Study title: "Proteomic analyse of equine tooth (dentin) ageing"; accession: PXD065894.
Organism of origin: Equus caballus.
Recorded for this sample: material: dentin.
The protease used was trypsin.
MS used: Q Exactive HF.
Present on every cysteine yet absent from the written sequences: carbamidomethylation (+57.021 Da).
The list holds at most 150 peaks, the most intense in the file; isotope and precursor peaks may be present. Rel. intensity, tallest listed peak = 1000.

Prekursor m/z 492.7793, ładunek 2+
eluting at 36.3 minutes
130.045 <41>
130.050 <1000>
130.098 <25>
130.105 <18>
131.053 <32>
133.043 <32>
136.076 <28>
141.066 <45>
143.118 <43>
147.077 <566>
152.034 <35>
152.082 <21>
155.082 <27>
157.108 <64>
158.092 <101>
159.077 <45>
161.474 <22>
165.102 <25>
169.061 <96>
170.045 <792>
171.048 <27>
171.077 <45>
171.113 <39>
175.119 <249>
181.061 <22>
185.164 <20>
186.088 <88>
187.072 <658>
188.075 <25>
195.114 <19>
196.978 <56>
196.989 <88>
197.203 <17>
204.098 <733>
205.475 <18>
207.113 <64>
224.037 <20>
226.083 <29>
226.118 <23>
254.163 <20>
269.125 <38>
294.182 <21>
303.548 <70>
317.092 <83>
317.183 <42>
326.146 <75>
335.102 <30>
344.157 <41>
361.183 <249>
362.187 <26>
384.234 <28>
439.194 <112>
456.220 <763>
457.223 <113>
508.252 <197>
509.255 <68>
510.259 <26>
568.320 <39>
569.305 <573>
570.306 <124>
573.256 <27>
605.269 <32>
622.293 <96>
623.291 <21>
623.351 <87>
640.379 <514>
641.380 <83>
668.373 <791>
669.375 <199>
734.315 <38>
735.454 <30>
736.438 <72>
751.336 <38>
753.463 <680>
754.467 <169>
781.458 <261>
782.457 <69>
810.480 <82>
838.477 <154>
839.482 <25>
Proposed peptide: RPSDIVIGQ (0.99)
Mods: none
Mass error: +4.1 ppm
Backbone bonds with an ion: 6 of 8
Protein: Histidine-rich glycoprotein (hrg, A0A915VF08)
Taxon: Equus caballus
Measured neutral mass: 983.544 Da
Peptide ends: one end was not made by the enzyme
Stretches of unproven order: R1-P2, S3-D4
Assignments: 130.050 [y1-17] | 131.053 [y1-17 isotope] | 143.118 [internal-IG-28] | 147.077 [y1] | 171.113 [internal-IG] | 186.088 [y2-18] | 187.072 [y2-17] | 188.075 [y2-17 isotope] | 204.098 [y2] | 254.163 [b2] | 317.183 [y3] | 439.194 [b4-17] | 456.220 [b4] | 457.223 [b4 isotope] | 569.305 [b5] | 570.306 [b5 isotope] | 640.379 [a6] | 641.380 [a6 isotope] | 668.373 [b6] | 669.375 [b6 isotope] | 753.463 [a7] | 754.467 [a7 isotope] | 781.458 [b7] | 782.457 [b7 isotope] | 810.480 [a8] | 838.477 [b8] | 839.482 [b8 isotope]